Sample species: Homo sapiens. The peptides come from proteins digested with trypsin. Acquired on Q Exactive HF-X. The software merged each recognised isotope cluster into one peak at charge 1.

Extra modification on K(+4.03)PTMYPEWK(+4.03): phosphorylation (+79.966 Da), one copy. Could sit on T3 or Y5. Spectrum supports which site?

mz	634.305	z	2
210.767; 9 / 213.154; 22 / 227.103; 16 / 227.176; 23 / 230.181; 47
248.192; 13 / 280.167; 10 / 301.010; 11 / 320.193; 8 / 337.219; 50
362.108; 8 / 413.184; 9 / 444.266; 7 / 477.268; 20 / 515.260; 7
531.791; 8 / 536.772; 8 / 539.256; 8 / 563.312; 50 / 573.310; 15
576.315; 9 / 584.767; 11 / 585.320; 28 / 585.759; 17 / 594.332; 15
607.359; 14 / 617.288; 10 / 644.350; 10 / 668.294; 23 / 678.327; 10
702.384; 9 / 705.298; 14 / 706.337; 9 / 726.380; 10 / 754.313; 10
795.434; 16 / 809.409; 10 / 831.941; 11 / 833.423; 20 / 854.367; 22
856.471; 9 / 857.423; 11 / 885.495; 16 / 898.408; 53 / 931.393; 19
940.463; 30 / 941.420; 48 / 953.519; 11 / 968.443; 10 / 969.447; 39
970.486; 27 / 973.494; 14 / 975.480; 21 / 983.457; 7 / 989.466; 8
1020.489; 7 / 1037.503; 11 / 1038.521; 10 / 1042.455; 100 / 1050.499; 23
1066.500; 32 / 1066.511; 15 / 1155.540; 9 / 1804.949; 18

Localized to T3: K(+4.03)PT(+79.97)MYPEWK(+4.03). The site that agrees with y5 at 726.380 and y6 at 857.423 is T3 and not Y5.

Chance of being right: 99%
Annotation:
213.154 b2-NH3
230.181 b2
320.193 y2-NH3
337.219 y2
413.184 internal PEW
444.266 b4-H3PO4
563.312 y4
585.320 prec-H3PO4++
705.298 b5
726.380 y5
833.423 b7-H3PO4
857.423 y6
931.393 b7
940.463 y7-H3PO4
1037.503 y8-H3PO4